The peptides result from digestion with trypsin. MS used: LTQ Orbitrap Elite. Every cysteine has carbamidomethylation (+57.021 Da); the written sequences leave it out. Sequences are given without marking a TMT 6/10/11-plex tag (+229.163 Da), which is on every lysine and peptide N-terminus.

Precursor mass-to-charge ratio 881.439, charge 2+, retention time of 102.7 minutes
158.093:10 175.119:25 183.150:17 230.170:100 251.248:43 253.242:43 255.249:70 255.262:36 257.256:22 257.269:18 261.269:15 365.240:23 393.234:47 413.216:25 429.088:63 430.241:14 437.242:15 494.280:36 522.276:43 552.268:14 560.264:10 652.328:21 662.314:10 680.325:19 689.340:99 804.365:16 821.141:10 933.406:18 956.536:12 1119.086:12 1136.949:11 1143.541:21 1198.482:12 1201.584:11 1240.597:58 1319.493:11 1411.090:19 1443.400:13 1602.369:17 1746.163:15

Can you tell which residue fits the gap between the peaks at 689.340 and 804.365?
The difference is 115.025, which corresponds to aspartate (D), residue mass 115.027.

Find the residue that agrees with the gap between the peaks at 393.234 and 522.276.
The gap equals 129.042 and corresponds to glutamate (E), which has a residue mass of 129.043.

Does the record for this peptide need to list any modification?
No.

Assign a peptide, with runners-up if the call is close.
YEPPIEDGAMPSAR
Reliability: 99%

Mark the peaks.
230.170 tag ion, 689.340 y7, 1240.597 y12, 393.234 b1, 522.276 b2, 494.280 a2, 175.119 y1, 413.216 y4-NH3, 365.240 a1, 1143.541 y11, 933.406 y9, 804.365 y8, 437.242 int(EPPI), 430.241 y4, 552.268 int(PPIED), 1201.584 b9, 158.093 y1-NH3

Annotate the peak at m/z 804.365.
The signal at m/z 804.365 is annotated y8: the last 8 residues (DGAMPSAR), charge 1+.